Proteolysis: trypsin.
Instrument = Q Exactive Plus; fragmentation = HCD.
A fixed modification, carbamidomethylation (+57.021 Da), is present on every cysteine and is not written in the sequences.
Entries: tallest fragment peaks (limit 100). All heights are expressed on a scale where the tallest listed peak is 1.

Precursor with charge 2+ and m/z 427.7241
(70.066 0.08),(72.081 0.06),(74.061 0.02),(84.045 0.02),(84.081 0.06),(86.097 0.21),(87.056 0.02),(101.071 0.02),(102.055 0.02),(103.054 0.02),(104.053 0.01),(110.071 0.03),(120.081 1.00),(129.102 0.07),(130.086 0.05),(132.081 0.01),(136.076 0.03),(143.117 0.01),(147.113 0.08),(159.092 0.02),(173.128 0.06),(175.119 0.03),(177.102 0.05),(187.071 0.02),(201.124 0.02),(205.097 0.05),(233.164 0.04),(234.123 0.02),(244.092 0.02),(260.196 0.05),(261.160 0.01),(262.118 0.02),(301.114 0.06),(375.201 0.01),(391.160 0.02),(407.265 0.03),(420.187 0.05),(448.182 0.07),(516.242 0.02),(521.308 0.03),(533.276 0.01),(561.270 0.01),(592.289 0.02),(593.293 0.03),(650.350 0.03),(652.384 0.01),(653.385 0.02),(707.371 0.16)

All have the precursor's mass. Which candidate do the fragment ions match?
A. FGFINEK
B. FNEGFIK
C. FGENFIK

Answer: C

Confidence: 0.99
Assigned peaks: 120.081 (imm(F)), 86.097 (imm(L/I)), 707.371 (y6), 147.113 (y1), 448.182 (b4), 129.102 (y1-H2O), 84.081 (imm(K-NH3)), 301.114 (int GEN), 130.086 (y1-NH3), 177.102 (a2), 420.187 (a4), 260.196 (y2), 205.097 (b2), 521.308 (y4), 650.350 (y5), 407.265 (y3), 391.160 (int ENF), 262.118 (int NF), 84.045 (imm(E-H2O)), 102.055 (imm(E)), 87.056 (imm(N)), 244.092 (int EN), 234.123 (int NF-CO), 187.071 (int GE), 261.160 (y4++), 375.201 (int NFI)